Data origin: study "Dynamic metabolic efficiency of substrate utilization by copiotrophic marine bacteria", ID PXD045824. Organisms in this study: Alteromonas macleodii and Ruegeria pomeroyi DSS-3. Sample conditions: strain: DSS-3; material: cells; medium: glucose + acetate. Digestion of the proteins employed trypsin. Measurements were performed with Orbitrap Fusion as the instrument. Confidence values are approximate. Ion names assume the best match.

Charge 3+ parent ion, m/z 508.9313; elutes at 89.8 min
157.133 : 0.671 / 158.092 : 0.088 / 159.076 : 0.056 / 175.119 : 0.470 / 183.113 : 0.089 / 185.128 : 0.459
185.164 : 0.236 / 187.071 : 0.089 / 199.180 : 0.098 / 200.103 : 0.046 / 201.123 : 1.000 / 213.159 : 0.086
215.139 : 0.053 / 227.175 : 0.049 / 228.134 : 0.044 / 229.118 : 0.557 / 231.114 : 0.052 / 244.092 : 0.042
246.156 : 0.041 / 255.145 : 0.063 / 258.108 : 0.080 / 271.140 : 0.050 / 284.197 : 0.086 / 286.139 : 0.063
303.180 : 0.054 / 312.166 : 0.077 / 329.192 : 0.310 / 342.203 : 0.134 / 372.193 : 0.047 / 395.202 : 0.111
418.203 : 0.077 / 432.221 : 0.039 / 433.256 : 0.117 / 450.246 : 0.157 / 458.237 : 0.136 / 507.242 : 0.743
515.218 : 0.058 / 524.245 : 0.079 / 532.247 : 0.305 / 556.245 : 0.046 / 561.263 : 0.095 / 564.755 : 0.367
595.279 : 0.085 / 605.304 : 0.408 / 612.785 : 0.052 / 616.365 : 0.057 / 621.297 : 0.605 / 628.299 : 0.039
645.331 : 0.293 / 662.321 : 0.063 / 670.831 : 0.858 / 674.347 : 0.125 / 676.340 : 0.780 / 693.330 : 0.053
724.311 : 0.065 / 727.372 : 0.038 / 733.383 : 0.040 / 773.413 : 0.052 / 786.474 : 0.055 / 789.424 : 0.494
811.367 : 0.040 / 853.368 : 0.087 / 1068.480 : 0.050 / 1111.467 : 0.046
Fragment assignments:
- 157.133: a2
- 158.092: y1-NH3
- 175.119: y1
- 185.128: b2
- 200.103: int. GAA
- 246.156: y2
- 284.197: b3
- 432.221: y8²⁺
- 450.246: y4
- 556.245: y11-NH3²⁺
- 564.755: y11²⁺
- 612.785: y12-NH3²⁺
- 621.297: y12²⁺
- 662.321: y13-NH3²⁺
- 670.831: y13²⁺
- 693.330: y6
- 727.372: y14²⁺
- 733.383: b8
- 1111.467: y11-NH3
Proposed peptides:
1) ALVIDGAAVNEGFAR, carrying a sodium ion in place of a proton (+21.982 Da) at an undetermined site 90%
Species: Ruegeria pomeroyi